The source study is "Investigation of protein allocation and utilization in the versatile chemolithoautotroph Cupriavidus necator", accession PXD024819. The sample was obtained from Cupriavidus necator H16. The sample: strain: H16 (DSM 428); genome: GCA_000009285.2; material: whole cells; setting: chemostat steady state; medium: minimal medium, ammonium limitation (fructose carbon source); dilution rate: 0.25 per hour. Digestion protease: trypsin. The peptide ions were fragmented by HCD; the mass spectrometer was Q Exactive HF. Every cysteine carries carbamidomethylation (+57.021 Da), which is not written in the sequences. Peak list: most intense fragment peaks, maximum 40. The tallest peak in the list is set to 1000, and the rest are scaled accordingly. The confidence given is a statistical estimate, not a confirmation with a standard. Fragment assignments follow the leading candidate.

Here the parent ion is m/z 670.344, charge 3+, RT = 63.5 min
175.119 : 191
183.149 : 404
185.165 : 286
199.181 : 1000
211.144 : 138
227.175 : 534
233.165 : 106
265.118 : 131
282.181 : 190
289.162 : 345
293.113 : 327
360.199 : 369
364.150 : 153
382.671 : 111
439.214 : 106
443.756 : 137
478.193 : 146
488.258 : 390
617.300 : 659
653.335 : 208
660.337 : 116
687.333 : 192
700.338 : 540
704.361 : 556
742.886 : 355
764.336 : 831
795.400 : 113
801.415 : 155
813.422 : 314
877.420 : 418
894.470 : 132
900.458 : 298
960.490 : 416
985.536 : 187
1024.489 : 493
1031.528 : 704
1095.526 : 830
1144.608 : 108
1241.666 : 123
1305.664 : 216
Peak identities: 175.119 is y1, 183.149 is internal PI-CO, 199.181 is a2, 211.144 is internal PI, 227.175 is b2, 265.118 is internal YE-CO, 282.181 is internal PIA, 289.162 is y3, 293.113 is internal YE, 360.199 is y4, 364.150 is internal YEA, 382.671 is y7²⁺, 439.214 is y8²⁺, 478.193 is internal YEAN, 488.258 is y5, 617.300 is y6, 653.335 is y12²⁺, 687.333 is b6-NH3, 700.338 is y7-CH4SO, 704.361 is b6, 764.336 is y7, 801.415 is b7, 813.422 is y8-CH4SO, 877.420 is y8, 960.490 is y9-CH4SO, 985.536 is b9, 1024.489 is y9, 1031.528 is y10-CH4SO, 1095.526 is y10, 1144.608 is y11-CH4SO, 1241.666 is y12-CH4SO, 1305.664 is y12
Possible peptides:
* LLYEANPIAFLM[Oxidation]EQAGGR | 99%
Modifications: oxidation on M12
Molecular formula: C90H141N23O27S
Theoretical neutral mass: 2008.0088 Da
Backbone bonds with an ion: 12 of 17
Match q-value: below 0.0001
Precursor neutral mass: 2008.010 Da